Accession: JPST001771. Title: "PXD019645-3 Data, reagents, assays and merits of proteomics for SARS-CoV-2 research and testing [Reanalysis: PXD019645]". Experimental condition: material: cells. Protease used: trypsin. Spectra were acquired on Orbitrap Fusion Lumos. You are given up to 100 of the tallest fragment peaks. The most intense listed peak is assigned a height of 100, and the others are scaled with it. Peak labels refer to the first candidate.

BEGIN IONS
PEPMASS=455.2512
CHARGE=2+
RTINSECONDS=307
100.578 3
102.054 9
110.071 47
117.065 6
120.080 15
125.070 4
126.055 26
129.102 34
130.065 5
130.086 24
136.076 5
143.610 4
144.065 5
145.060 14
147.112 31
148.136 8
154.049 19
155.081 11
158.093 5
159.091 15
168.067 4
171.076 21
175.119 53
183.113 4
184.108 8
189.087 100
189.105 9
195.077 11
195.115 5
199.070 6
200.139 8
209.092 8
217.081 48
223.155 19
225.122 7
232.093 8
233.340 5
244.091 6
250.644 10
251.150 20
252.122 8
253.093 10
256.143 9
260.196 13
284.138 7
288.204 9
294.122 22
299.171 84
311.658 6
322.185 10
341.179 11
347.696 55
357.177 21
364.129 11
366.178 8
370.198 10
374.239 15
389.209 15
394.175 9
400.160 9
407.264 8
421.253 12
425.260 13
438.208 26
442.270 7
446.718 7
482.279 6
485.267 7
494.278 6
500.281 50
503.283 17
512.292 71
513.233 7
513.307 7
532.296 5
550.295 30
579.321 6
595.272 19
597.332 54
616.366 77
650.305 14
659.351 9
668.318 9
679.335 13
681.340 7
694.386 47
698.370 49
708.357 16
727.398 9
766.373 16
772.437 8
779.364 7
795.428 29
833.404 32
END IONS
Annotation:
* 147.112 = y1+
* 260.196 = y2+
* 407.264 = y3+
* 659.351 = y5+
* 772.437 = y6+
* 251.150 = b2+
* 252.122 = b4++
* 650.305 = b5+
* 129.102 = y1-H2O+
* 130.086 = y1-NH3+
* 370.198 = b3-H2O+
* 223.155 = a2+
* 110.071 = imm(H)
* 120.080 = imm(F)
Proposed sequence: HLHDFLK
Conf.: 0.90
Formula: C43H64N12O10
Calculated monoisotopic mass: 908.4868 Da
Precursor mass error: +1.1 ppm
Neutral mass: 908.488 Da
Likely interfering peptide: SGSEEVFR/2 at m/z 455.72, with b2+ 145.060, y1+ 175.119, b3+ 232.093, y2+ 322.185, y3+ 421.253, y4+ 550.295, y6+ 766.373